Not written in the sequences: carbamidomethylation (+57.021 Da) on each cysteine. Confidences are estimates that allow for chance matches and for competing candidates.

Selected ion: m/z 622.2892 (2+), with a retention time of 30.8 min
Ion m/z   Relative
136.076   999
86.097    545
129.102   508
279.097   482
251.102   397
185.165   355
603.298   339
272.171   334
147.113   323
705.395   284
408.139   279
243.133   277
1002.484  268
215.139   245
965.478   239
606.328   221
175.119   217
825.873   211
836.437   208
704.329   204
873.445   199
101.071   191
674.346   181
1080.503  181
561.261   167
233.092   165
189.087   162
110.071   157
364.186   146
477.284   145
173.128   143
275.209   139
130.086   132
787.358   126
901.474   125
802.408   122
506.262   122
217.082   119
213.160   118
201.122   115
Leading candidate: YDEMVEAMKK
Chance of being right: 99%
Elemental formula: C53H86N12O18S2
Calculated mass: 1242.5624 Da
Error: +1.1 ppm
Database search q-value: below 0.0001
Protein match: 14-3-3 protein epsilon (100114066, A0A7M7H8P9)
Taxon: Nasonia vitripennis
Residues whose order the peaks leave open: A7-M8
Assigned peaks: 136.076 (Y immonium); 129.102 (y1-H2O); 279.097 (b2); 251.102 (a2); 147.113 (y1); 705.395 (y6); 408.139 (b3); 965.478 (y8); 606.328 (y5); 836.437 (y7); 1080.503 (y9); 477.284 (y4); 275.209 (y2); 130.086 (y1-NH3)

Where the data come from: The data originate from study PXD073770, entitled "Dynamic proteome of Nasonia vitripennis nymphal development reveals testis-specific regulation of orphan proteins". Derived from Nasonia vitripennis. Protease used: trypsin. Analysis was carried out on Q Exactive HF.